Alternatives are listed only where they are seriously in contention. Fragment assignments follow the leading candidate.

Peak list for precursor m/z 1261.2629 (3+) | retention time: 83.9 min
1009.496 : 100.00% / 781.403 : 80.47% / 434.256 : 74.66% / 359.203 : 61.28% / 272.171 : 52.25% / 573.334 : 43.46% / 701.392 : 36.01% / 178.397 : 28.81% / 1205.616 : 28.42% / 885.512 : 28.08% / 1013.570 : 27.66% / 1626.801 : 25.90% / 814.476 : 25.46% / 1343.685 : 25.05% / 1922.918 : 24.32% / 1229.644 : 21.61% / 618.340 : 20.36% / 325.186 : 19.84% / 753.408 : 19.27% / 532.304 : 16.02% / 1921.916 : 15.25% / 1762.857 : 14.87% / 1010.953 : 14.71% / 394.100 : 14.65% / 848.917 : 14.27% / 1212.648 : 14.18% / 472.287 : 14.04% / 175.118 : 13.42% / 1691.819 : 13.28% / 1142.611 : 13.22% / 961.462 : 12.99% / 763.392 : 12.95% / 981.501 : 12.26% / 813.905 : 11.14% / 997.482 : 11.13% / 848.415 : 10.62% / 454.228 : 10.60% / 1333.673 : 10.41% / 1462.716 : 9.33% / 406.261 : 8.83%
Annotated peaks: {"y1 +R": 175.118, "y2 +P": 272.171, "y3 +S": 359.203, "y4 +L": 472.287, "y5 +T": 573.334, "y6 +Q": 701.392, "y7 +L": 814.476, "y8 +A": 885.512, "y9 +Q": 1013.570, "y10 +E": 1142.611, "y11 +S": 1229.644, "y12 +N": 1343.685, "y15 +PGE": 1626.801, "y15 2+": 813.905, "b1 +(+304.21)-E": 434.256, "b3 +PS": 618.340, "b4 +Y": 781.403, "b6 +PM": 1009.496, "b8 +PV": 1205.616, "b9 +Q": 1333.673, "b10 +E": 1462.716, "b12 +TQ": 1691.819, "b13 +A": 1762.857, "y16-H3PO4 2+": 848.415, "y18-H3PO4": 1921.916, "y18-H3PO4 2+": 961.462, "b4-H2O": 763.392, "a1": 406.261, "a4": 753.408, "a6": 981.501, "internal PVQ": 325.186, "internal PES(+79.97)": 394.100, "internal PVQE": 454.228, "y16-H3PO4 2+ isotope": 848.917, "y18-H3PO4 isotope": 1922.918}
Possible sequences: {"(+304.21)-EPSYPMPVQETQAPES(+79.97)PGENSEQALQTLSPR": "secure"}
Molecular formula: C152[13C]7H251N40[15N]2O60PS
Calculated mass: 3780.7515 Da
Share of listed intensity explained: 92%
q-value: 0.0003
Source protein: Mitochondrial antiviral-signaling protein (MAVS, Q7Z434)
Location: 137-167
Stretches of unproven order: P2-S3, P5-M6, P7-V8, T11-Q12, P14-S16, P17-E19

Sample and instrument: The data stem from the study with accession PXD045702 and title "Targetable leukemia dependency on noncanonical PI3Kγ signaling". organism=Homo sapiens. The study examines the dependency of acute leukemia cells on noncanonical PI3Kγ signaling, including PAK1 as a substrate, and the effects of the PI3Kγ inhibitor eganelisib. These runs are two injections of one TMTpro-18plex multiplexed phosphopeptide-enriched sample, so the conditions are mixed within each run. Experimental condition: extract: phosphopeptide enrichment (Fe-NTA). Digest: trypsin. The spectra come from Orbitrap Fusion Lumos, and fragmentation was by HCD.